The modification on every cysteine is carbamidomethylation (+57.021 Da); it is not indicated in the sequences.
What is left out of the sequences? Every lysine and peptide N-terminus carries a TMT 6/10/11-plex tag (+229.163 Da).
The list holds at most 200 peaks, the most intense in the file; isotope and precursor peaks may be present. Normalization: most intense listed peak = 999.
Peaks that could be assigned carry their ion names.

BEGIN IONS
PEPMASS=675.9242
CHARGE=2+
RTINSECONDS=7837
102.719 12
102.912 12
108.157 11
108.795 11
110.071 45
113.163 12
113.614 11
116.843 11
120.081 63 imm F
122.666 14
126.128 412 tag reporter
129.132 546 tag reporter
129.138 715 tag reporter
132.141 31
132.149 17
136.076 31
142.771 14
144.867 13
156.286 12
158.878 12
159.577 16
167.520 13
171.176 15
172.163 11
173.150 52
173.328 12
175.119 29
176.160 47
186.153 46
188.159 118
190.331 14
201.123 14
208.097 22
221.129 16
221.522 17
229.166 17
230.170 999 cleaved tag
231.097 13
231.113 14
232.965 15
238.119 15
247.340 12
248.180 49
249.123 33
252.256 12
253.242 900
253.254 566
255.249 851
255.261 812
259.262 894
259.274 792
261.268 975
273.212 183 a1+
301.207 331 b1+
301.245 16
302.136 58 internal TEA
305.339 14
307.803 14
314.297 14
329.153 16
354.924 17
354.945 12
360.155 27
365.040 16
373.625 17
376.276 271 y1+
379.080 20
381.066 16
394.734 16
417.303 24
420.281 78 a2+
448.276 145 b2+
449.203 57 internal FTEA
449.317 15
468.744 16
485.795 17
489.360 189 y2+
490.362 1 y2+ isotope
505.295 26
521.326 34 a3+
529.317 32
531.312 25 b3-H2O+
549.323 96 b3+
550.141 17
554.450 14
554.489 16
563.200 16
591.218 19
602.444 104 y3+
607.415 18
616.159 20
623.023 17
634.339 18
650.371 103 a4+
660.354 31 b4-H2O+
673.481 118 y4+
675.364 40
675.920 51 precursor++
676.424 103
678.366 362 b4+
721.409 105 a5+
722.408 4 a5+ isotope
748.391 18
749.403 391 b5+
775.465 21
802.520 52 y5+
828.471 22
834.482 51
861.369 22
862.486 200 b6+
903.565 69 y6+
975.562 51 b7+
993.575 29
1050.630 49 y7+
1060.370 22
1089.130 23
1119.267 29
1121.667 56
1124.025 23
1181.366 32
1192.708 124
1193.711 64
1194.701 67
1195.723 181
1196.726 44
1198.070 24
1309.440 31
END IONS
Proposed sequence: AFTEALLK (confidence 0.99)
PTMs: only the fixed ones
Elemental formula: C58[13C]8H109N11[15N]2O16
Theoretical neutral mass: 1349.8324 Da
Share of listed intensity explained: 42%
Cleavages seen: 7 of 7
From protein: 15-hydroxyprostaglandin dehydrogenase [NAD(+)] (MGAL_10B058730, A0A8B6GKX6)
Position in protein: 18-25
Organism: Mytilus galloprovincialis
Measured neutral mass: 1349.834 Da

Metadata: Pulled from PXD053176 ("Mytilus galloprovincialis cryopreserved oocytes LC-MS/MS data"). This one is from Mytilus galloprovincialis. The digesting enzyme was trypsin. Acquisition was done on LTQ Orbitrap Elite.